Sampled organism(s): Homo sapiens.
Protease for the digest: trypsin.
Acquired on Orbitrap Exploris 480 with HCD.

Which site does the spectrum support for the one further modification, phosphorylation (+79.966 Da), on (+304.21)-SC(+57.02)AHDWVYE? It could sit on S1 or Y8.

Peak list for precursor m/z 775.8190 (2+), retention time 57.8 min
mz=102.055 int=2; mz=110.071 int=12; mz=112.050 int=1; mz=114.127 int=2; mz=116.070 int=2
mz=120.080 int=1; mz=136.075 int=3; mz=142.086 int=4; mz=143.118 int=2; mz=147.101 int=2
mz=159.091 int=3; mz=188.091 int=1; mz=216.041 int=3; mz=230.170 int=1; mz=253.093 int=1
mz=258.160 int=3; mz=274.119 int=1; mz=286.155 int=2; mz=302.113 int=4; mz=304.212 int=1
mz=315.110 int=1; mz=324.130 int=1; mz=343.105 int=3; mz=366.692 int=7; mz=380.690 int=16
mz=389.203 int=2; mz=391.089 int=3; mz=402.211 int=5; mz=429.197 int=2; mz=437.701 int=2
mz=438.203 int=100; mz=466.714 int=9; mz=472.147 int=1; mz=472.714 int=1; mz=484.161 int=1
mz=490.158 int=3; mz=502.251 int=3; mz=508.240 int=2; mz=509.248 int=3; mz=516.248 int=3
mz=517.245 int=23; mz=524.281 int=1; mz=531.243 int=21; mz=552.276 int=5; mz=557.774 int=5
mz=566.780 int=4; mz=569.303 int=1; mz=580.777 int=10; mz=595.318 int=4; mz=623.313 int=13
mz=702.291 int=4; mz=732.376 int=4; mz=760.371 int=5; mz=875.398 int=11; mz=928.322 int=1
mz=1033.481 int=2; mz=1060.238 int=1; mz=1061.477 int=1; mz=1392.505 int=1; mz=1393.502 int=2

Compatible with b4^2 at 380.690, b5^2 at 438.203 and b6^2 at 531.243: Y8. Not compatible: S1. The modification is on Y8: (+304.21)-SC(+57.02)AHDWVY(+79.97)E.

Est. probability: 99%
Ions assigned:
m/z 102.055: Imm-E
m/z 110.071: Imm-H
m/z 136.075: Imm-Y
m/z 159.091: Imm-W
m/z 216.041: Imm-Y(ph)
m/z 253.093: HD internal
m/z 258.160: WV-CO internal
m/z 274.119: DW-CO internal
m/z 286.155: WV internal
m/z 302.113: DW internal
m/z 315.110: VY(+79.97)-CO internal
m/z 324.130: AHD internal
m/z 343.105: VY(+79.97) internal
m/z 380.690: b4^2
m/z 391.089: y2
m/z 429.197: b5-H2O^2
m/z 438.203: b5^2
m/z 472.147: y3-H2O
m/z 484.161: C(+57.02)AHD internal
m/z 490.158: y3
m/z 524.281: a2
m/z 531.243: b6^2
m/z 552.276: b2
m/z 580.777: b7^2
m/z 595.318: a3
m/z 623.313: b3
m/z 702.291: b8^2
m/z 732.376: a4
m/z 760.371: b4
m/z 875.398: b5
m/z 928.322: y6
m/z 1033.481: a6
m/z 1061.477: b6